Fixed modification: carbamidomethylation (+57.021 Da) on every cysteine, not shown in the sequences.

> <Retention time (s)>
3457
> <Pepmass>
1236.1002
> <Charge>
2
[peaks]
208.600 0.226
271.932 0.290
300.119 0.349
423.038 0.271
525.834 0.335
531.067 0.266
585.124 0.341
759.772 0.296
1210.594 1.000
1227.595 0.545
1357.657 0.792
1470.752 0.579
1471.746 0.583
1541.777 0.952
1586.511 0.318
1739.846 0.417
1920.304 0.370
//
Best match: QTPSDSSNLALFTDLLETDFTR, about even
Matched peaks:
300.12 → int. PSD
1210.59 → y10
1227.60 → prec-NH3^2
1357.66 → y11
1470.75 → y12
1471.75 → y12 isotope
1541.78 → y13

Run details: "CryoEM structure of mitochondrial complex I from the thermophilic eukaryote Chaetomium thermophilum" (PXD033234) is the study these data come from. The sample derives from Thermochaetoides thermophila. Mitochondrial complex I was purified from the thermophilic fungus Chaetomium thermophilum for a cryo-EM structure study. A single proteomic run checks the protein composition of the purified complex. Experimental condition: material: purified mitochondrial complex I. Proteolytic enzyme: trypsin. Fragmentation: HCD; instrument: Orbitrap Fusion Lumos.